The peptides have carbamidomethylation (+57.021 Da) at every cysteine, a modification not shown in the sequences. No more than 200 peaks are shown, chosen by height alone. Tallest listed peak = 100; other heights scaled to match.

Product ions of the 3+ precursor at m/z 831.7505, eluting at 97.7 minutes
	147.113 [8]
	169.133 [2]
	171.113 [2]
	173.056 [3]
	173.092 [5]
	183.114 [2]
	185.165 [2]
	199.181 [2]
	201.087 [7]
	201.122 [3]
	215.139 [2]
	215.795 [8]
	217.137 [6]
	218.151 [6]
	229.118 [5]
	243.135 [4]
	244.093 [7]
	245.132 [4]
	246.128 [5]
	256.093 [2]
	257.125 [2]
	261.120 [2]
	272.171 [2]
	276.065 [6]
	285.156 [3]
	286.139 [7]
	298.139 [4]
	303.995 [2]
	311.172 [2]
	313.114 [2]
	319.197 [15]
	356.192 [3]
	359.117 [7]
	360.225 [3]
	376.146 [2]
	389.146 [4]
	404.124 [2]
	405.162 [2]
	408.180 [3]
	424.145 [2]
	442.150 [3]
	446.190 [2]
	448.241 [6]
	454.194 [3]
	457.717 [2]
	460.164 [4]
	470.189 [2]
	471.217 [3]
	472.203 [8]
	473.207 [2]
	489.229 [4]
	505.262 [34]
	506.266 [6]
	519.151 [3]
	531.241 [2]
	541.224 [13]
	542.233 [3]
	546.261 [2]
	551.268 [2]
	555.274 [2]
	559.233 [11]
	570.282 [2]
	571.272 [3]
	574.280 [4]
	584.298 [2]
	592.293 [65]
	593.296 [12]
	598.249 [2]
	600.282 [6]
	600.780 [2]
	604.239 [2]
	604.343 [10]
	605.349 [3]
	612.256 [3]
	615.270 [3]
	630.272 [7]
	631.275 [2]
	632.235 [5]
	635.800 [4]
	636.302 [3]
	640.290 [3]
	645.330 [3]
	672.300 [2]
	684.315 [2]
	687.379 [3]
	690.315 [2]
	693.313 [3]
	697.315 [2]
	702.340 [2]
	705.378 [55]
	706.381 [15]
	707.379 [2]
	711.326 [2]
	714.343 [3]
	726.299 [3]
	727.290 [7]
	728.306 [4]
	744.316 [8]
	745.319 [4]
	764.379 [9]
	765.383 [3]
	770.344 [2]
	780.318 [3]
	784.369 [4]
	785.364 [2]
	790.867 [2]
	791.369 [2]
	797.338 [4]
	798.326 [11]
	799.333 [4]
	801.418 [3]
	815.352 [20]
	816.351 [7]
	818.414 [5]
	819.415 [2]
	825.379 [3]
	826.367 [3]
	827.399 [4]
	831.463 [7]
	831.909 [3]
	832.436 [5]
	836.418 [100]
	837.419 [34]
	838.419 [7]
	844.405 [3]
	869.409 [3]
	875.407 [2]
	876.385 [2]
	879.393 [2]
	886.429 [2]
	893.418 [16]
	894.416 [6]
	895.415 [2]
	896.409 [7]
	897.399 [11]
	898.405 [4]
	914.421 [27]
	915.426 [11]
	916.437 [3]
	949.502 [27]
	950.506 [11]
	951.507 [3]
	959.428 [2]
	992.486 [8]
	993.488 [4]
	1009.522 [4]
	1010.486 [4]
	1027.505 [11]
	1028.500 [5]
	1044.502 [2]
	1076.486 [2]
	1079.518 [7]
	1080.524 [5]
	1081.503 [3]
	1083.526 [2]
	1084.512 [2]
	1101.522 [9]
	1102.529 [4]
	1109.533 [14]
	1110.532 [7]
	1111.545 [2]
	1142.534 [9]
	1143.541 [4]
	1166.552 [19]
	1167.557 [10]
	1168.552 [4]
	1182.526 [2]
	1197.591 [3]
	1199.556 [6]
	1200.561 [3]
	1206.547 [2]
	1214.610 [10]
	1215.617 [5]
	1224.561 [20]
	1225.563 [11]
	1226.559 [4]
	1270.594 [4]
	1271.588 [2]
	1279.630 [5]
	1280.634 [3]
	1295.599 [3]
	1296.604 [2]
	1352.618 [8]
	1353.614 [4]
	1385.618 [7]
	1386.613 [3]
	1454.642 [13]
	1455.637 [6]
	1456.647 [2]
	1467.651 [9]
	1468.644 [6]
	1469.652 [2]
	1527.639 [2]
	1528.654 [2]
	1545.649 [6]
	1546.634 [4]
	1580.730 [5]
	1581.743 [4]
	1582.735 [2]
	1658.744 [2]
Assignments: 147.113 y(1) | 360.225 y(4) | 604.343 y(6) | 764.379 y(7) | 893.418 y(8) | 992.486 y(9) | 1079.518 y(10) | 1166.552 y(11) | 1279.630 y(12) | 243.135 b(2) | 546.261 b(5) | 645.330 b(6) | 801.418 b(8) | 1044.502 b(10) | 1101.522 b(11) | 1214.610 b(12) | 875.407 y(8)-18 | 876.385 y(8)-17 | 1197.591 b(12)-17 | 215.139 a(2) | 605.349 y(6) iso1 | 765.383 y(7) iso1 | 894.416 y(8) iso1 | 895.415 y(8) iso2 | 993.488 y(9) iso1 | 1080.524 y(10) iso1 | 1102.529 b(11) iso1 | 1167.557 y(11) iso1 | 1168.552 y(11) iso2 | 1215.617 b(12) iso1 | 1280.634 y(12) iso1
Leading candidate: LEVGM[Oxidation]VGVNEGLISSVECPFGGVK [very likely, 90%]
Modifications: oxidation on M5
Monoisotopic mass: 2492.2291 Da
Precursor mass error: +0.2 ppm
Intensity explained: 14%
Bond coverage: 15 of 23
Observed mass: 2492.230 Da
Order taken from the database: L1-E2, V3-M5, G7-V8, N9-E10, P19-F20, G21-V23
Another precursor seems to contribute: AEGSDVANAVLDGADCIMLSGETAK (3+), giving 201.087 b(2) | 218.151 y(2) | 319.197 y(3) | 448.241 y(4) | 460.164 b(5) | 505.262 y(5) | 559.233 b(6) | 592.293 y(6) | 630.272 b(7) | 705.378 y(7) | 744.316 b(8) | 815.352 b(9) | 836.418 y(8) | 914.421 b(10) | 949.502 y(9) | 1027.505 b(11) | 1109.533 y(10) | 1142.534 b(12) | 1199.556 b(13) | 1224.561 y(11) | 1270.594 b(14) | 1295.599 y(12) | 1352.618 y(13) | 1385.618 b(15) | 1467.651 y(14) | 1545.649 b(16) | 1580.730 y(15)

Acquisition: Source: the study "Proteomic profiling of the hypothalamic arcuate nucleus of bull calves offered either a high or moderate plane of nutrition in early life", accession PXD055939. Sample organism: Bos taurus. Digested with trypsin. Spectra from Q Exactive HF, fragmentation method HCD.